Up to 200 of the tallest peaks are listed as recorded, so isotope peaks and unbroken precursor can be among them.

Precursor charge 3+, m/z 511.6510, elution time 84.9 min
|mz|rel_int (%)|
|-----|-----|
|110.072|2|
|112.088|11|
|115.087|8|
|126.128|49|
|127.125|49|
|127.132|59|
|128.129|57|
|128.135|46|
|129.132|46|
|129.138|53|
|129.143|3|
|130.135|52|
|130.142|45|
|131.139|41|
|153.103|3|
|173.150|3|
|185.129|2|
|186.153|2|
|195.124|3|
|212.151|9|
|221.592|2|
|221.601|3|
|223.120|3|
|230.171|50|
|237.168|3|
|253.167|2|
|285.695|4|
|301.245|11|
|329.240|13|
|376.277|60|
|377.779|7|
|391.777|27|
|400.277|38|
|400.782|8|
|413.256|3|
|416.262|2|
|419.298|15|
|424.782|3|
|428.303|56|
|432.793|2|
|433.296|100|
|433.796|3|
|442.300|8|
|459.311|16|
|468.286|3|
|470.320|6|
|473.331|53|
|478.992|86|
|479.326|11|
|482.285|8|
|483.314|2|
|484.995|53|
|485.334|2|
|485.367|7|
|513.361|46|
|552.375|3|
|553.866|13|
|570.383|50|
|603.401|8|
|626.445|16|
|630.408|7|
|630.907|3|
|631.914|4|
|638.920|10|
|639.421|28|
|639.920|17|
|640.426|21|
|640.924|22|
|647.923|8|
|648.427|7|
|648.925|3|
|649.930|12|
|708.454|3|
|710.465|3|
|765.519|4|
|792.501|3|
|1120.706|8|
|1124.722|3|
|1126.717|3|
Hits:
- (tmt)-VAIIRT(ph)PPK(tmt) (almost certain, 99%)
Calculated monoisotopic mass: 1531.9257 Da
Share of listed intensity explained: 74%
Neutral mass: 1531.931 Da
Order taken from the database: none
Peak labels: 376.28 -> y1, 473.33 -> y2, 237.17 -> y2^2, 570.38 -> y3, 285.70 -> y3^2, 329.24 -> b1, 400.28 -> b2, 513.36 -> b3, 626.45 -> b4, 391.78 -> b5^2, 482.29 -> b6^2, 552.38 -> y3-H2O, 553.87 -> y8-H3PO4^2, 765.52 -> b5-NH3, 433.30 -> b6-H3PO4^2, 301.25 -> a1, 485.37 -> a3, 478.99 -> precursor-H3PO4^3, 185.13 -> internal-AI, 112.09 -> imm(R-NH3), 230.17 -> intact tag, 126.13 -> reporter, 127.13 -> reporter, 127.13 -> reporter, 128.13 -> reporter, 128.14 -> reporter, 129.13 -> reporter, 129.14 -> reporter, 129.14 -> reporter, 130.14 -> reporter, 130.14 -> reporter, 131.14 -> reporter, 433.80 -> b6-H3PO4^2+i, 479.33 -> precursor-H3PO4^3+i

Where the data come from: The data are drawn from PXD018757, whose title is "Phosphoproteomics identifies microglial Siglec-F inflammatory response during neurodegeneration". Biological source: Mus musculus. Sample details: method: TMT labelled, phosphopeptide enrichment, LC-MS/MS. Enzymatic digestion was performed using trypsin. Dissociation method: HCD.